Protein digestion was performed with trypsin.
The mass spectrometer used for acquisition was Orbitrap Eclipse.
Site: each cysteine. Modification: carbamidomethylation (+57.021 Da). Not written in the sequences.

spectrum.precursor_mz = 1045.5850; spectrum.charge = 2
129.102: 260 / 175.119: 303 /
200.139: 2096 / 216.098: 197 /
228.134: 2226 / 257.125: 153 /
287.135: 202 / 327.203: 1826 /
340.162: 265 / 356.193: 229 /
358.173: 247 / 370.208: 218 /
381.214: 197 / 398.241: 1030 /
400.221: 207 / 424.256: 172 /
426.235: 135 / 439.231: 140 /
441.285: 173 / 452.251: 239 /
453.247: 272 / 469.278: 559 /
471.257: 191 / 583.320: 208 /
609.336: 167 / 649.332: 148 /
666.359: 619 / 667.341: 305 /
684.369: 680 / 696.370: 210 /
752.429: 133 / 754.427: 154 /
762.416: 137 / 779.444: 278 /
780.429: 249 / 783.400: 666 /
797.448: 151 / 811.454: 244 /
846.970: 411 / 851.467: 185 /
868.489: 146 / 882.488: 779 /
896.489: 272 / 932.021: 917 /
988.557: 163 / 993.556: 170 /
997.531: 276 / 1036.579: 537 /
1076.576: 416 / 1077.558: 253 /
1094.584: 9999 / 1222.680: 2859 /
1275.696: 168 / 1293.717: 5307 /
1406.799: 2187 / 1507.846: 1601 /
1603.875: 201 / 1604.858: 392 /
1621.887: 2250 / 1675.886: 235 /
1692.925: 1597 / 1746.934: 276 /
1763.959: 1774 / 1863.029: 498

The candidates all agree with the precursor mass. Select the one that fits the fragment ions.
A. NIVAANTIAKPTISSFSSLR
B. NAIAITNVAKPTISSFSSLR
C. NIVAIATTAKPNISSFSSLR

(A)
Counting the matched b and y ions gives 29 for A, 13 for B and 15 for C.

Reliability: 0.99
Peak labels:
175.119 y1
200.139 a2
216.098 NT internal
228.134 b2
257.125 AAN internal
287.135 ANT internal
327.203 b3
356.193 VAAN internal
358.173 AANT internal
381.214 b4-NH3
398.241 b4
400.221 ANTI internal
441.285 a5
452.251 b5-NH3
469.278 b5
583.320 b6
609.336 y5
666.359 b7-H2O
667.341 b7-NH3
684.369 b7
696.370 y6
754.427 y14 2+
779.444 b8-H2O
780.429 b8-NH3
783.400 y7
797.448 b8
811.454 y15 2+
846.970 y16 2+
851.467 b9-NH3
868.489 b9
882.488 y17 2+
896.489 y8
932.021 y18 2+
988.557 y19 2+
997.531 y9
1036.579 precursor-H2O 2+
1076.576 y10-H2O
1077.558 y10-NH3
1094.584 y10
1222.680 y11
1275.696 y12-H2O
1293.717 y12
1406.799 y13
1507.846 y14
1603.875 y15-H2O
1604.858 y15-NH3
1621.887 y15
1692.925 y16
1746.934 y17-NH3
1763.959 y17
1863.029 y18